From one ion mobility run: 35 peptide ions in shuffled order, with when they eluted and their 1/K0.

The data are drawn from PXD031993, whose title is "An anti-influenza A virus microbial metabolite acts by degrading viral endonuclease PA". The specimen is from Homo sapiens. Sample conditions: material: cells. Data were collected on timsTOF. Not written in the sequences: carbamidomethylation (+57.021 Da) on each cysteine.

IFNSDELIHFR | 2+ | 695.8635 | 54.3 min | 1.039
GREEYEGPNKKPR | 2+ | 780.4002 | 6.5 min | 1.012
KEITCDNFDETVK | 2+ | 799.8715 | 21.6 min | 1.042
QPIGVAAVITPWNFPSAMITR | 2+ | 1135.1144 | 87.1 min | 1.271
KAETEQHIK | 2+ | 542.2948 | 2.2 min | 0.852
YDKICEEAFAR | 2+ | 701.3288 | 25.5 min | 0.992
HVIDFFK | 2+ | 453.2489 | 40.4 min | 0.852
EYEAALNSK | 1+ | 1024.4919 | 13.3 min | 1.145
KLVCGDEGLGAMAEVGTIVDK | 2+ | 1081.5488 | 60.2 min | 1.266
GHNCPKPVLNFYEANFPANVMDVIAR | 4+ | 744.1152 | 78.7 min | 0.850
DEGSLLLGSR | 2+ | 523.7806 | 39.0 min | 0.852
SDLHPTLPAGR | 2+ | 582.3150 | 20.7 min | 0.900
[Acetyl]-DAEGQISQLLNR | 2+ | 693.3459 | 57.9 min | 0.984
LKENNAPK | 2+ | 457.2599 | 4.6 min | 0.813
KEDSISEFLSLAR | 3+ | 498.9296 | 65.5 min | 0.807
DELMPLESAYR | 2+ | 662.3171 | 53.1 min | 0.967
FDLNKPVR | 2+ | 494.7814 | 20.8 min | 0.854
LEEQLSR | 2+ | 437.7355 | 18.9 min | 0.835
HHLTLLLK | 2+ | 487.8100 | 25.8 min | 0.872
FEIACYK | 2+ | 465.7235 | 32.7 min | 0.815
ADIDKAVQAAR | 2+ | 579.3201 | 23.4 min | 0.968
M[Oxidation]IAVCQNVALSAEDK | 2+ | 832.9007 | 35.6 min | 1.067
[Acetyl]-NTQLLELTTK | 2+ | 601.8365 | 17.6 min | 0.955
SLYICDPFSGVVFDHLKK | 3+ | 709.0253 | 71.6 min | 0.924
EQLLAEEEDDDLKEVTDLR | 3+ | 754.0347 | 58.0 min | 0.999
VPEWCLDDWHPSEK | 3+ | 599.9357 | 52.1 min | 0.855
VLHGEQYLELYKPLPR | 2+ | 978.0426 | 46.6 min | 1.213
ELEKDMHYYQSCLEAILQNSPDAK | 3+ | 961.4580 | 74.1 min | 1.077
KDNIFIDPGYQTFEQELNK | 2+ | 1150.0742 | 64.7 min | 1.274
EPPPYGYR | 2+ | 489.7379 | 17.3 min | 0.835
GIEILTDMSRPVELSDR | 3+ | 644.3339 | 62.3 min | 0.854
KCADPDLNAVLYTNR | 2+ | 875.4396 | 38.1 min | 1.097
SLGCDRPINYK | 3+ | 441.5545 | 16.1 min | 0.774
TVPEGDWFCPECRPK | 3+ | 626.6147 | 42.8 min | 0.830
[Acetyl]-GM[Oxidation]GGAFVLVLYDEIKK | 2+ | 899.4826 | 71.9 min | 1.147